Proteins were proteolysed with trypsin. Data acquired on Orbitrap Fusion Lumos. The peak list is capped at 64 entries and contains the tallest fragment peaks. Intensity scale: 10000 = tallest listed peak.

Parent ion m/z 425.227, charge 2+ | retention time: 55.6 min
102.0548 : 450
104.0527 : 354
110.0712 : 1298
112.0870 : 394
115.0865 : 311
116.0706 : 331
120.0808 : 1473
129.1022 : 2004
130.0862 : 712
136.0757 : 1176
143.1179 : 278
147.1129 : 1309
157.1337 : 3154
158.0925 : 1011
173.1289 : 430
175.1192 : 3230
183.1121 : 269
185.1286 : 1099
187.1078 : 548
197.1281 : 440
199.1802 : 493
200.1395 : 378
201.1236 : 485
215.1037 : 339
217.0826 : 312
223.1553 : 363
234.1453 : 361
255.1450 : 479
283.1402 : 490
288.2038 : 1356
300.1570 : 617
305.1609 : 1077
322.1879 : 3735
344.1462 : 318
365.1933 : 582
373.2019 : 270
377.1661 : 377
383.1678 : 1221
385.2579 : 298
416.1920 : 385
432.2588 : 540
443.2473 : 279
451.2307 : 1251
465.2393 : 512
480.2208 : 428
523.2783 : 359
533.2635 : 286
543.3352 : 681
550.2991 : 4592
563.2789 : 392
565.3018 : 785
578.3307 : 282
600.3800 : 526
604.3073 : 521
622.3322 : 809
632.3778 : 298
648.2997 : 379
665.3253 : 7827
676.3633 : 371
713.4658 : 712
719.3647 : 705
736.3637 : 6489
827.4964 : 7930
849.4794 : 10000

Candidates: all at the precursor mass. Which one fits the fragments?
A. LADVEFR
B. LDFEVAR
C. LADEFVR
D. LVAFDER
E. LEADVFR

Candidate A: LADVEFR. Count of matched b and y ions: 8 for A, 3 for B, 6 for C, 2 for D and 3 for E.

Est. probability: 99%
Labelled peaks:
- imm. E, 102.05
- imm. R-NH3, 112.09
- imm. F, 120.08
- a2, 157.13
- y1-NH3, 158.09
- y1, 175.12
- b2, 185.13
- int DV-CO, 187.11
- int DV, 215.10
- b3, 300.16
- y2-NH3, 305.16
- y2, 322.19
- int DVE, 344.15
- y3, 451.23
- y4, 550.30
- y5-NH3, 648.30
- y5, 665.33
- y6, 736.36